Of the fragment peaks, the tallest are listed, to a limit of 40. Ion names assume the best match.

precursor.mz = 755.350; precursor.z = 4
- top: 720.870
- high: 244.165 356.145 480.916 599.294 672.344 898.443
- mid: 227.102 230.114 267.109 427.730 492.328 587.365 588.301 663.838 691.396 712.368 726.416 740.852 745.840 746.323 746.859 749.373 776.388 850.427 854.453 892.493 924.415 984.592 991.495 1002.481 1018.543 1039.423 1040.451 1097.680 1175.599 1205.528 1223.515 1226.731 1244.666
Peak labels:
int(PE): 227.102
b3: 230.114
int(PEE): 356.145
y8(2+): 427.730
y14(3+): 480.916
y11(2+): 588.301
y17(3+): 599.294
y13-NH3(2+): 663.838
y13(2+): 672.344
y14-NH3(2+): 712.368
y14(2+): 720.870
y15-H2O(2+): 776.388
y8: 854.453
y17(2+): 898.443
b10: 924.415
y9: 991.495
b11: 1039.423
y11: 1175.599
b13-H2O: 1205.528
b13: 1223.515
Peptide call: TGASASFNSTDPSPEEPPAPSHPHTSSLGR, fairly high, 90%
Modified residues: none | Molecular formula: C127H192N38O48 | Calculated mass: 3017.3751 Da | Matched intensity: 65% | Bonds covered: 9 of 29 | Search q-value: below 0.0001 | Species: Homo sapiens | Precursor neutral mass: 3017.371 Da

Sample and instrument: Organisms in this study: Homo sapiens and Mus musculus. Protein cleavage by trypsin. The mass spectrometer used for acquisition was Q Exactive.